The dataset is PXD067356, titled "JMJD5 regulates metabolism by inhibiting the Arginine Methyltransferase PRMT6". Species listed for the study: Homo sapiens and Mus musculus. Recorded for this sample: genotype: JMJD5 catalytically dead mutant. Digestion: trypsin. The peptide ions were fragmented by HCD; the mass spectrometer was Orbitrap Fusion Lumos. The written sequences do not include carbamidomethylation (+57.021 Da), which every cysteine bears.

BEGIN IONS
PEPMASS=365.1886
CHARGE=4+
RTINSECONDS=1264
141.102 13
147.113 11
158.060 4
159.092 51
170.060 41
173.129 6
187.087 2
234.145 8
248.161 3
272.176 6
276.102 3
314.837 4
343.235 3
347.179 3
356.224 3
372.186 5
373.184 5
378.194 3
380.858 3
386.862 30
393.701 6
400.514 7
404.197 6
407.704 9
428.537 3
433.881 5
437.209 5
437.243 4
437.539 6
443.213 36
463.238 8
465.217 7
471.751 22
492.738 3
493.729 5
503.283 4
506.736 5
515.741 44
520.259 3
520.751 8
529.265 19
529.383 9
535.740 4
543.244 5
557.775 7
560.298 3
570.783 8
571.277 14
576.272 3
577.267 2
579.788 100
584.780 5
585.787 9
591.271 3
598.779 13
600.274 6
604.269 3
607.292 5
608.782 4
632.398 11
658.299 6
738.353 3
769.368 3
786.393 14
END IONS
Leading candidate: IWTDRPERPCK
P(correct): 99%
Formula: C63H100N20O18S
Theoretical neutral mass: 1456.7245 Da
Mass error: +0.5 ppm
Cleavages seen: 7 of 10
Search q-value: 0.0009
Interpreted peaks: 147.113 y1+, 159.092 imm(W), 272.176 a2+, 314.837 y7+++, 373.184 internal TDR, 386.862 y9+++, 393.701 y6++, 404.197 y3+, 463.238 y7-NH3++, 471.751 y7++, 520.259 y8-H2O++, 520.751 y8-NH3++, 529.265 y8++, 560.298 y4+, 570.783 y9-H2O++, 571.277 y9-NH3++, 579.788 y9++, 769.368 y6-NH3+, 786.393 y6+